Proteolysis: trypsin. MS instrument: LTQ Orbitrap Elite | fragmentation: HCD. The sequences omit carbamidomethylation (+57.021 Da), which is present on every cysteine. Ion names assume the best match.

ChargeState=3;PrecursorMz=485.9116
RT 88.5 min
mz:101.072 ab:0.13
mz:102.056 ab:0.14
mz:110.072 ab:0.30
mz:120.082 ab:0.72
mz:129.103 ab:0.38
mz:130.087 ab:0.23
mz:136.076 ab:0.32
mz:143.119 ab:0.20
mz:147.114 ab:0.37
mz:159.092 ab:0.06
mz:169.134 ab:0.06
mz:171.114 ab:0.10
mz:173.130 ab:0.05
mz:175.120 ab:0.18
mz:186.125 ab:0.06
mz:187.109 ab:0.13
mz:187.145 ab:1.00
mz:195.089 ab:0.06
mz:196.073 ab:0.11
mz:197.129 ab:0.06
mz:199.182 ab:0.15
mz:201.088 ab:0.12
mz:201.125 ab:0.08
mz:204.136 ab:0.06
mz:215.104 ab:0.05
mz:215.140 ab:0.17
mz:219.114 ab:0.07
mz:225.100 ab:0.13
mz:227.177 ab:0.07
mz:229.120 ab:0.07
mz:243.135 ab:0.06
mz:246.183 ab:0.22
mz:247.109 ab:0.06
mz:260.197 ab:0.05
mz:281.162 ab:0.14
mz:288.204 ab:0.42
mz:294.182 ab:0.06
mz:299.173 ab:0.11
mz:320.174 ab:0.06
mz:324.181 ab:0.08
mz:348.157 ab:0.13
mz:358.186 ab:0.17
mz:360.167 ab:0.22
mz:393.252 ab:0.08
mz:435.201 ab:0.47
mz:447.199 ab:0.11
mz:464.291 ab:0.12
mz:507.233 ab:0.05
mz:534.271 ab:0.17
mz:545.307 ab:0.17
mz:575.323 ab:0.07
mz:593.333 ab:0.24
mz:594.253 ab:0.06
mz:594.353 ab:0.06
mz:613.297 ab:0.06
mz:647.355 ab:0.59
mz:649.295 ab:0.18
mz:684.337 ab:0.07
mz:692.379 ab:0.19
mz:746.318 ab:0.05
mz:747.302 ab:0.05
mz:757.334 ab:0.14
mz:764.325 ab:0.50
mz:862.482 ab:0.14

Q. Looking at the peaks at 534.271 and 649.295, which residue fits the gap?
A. Gap 115.024: aspartate (D), residue mass 115.027.

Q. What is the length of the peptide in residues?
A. 12 amino acid residues.

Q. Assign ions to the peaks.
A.
147.114: y(1)
246.183: y(2)
393.252: y(3)
197.129: y(3)++
464.291: y(4)
593.333: y(5)
320.174: b(2)
435.201: b(3)
534.271: b(4)
649.295: b(5)
764.325: b(6)
129.103: y(1)-H2O
130.087: y(1)-NH3
575.323: y(5)-H2O
746.318: b(6)-H2O
747.302: b(6)-NH3
348.157: int EAF
102.056: Imm-E
120.082: Imm-F
136.076: Imm-Y

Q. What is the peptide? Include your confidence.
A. {"RYDVDDVEAFVK": 0.99}

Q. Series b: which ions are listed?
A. b2, b3, b4, b5 and b6.

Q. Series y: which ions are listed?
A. y1, y2, y3, y4 and y5.